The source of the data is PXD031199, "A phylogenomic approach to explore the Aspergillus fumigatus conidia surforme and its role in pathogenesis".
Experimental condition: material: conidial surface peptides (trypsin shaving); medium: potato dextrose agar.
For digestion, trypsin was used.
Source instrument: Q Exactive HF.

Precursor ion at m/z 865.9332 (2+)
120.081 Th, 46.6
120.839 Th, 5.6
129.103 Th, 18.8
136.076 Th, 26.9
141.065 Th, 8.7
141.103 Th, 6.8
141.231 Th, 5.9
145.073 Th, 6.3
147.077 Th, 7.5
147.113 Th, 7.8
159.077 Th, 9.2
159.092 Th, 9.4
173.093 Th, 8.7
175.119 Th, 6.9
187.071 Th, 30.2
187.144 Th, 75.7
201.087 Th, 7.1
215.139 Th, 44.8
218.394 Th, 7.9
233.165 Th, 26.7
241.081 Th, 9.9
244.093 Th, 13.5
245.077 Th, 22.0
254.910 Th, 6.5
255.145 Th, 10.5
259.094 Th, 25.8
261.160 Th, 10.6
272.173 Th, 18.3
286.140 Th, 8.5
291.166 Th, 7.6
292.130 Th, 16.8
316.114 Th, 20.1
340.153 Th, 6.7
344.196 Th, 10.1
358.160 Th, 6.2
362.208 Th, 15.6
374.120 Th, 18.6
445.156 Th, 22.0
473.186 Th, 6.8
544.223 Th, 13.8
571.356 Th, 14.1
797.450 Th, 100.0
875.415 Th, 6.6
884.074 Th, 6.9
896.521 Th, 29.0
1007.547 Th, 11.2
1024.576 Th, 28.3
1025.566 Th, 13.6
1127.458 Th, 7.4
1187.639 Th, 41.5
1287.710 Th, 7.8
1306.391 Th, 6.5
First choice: ADEEVYQVPESVLPR 0.99
Modified residues: none | Formula: C76H119N19O27 | Calculated monoisotopic mass: 1729.8523 Da | Precursor error: -0.2 ppm | Cleavages seen: 10 of 14 | Specificity: one end was not made by the enzyme | Order not shown by the fragments: A1-D2, P9-E10, S11-L13
What each peak is: y7 (797.45), y10 (1187.64), b2 (187.07), y8 (896.52), y9 (1024.58), immonium Y (136.08), int EE (259.09), b4 (445.16), int DE (245.08), b3 (316.11), int DEE (374.12), y2 (272.17), int YQ (292.13), y5 (571.36), b5 (544.22), y9-NH3 (1007.55), y2-NH3 (255.15), int EE-H2O (241.08), a2 (159.08), y1 (175.12), int DEEV (473.19), int EEV-H2O (340.15), int EEV (358.16)